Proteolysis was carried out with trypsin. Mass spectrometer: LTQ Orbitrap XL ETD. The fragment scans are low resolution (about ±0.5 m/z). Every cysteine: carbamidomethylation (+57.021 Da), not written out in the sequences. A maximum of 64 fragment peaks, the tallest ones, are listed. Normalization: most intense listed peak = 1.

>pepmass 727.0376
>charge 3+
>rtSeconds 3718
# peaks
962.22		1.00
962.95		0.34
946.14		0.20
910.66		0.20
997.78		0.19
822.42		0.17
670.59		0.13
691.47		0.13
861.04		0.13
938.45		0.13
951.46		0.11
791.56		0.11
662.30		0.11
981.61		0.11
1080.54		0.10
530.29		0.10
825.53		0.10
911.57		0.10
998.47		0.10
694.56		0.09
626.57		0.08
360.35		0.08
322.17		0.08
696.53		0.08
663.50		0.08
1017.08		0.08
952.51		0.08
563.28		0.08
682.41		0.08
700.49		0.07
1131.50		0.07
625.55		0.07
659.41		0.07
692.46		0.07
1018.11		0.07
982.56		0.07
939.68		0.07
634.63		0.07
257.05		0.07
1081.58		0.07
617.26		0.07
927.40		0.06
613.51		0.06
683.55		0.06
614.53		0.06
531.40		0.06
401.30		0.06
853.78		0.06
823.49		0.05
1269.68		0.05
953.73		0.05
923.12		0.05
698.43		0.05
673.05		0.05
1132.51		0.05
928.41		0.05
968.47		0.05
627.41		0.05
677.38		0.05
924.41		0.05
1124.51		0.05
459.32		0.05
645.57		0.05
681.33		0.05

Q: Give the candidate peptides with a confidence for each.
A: NAAPPLYTVTAEEYEAVAAAK - 99%

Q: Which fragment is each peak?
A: 257.05 = b3; 360.35 = y4; 459.32 = y5; 530.29 = y6; 626.57 = y12++; 659.41 = y7; 670.59 = b13-H2O++; 822.42 = y8; 823.49 = y8 iso1; 825.53 = b15++; 861.04 = b16++; 910.66 = b17++; 927.40 = b9; 946.14 = b18++; 951.46 = y9; 952.51 = y9 iso1; 962.22 = y18++; 981.61 = b19++; 997.78 = y19++; 1017.08 = b20++; 1080.54 = y10

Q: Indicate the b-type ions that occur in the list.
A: b3, b9, b15, b16, b17, b18, b19 and b20.

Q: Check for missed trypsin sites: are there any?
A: Zero missed sites.

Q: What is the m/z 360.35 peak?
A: m/z 360.35 represents y4, namely the last 4 residues (AAAK), charge 1+.

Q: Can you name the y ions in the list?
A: y4, y5, y6, y7, y8, y9, y10, y12, y18 and y19.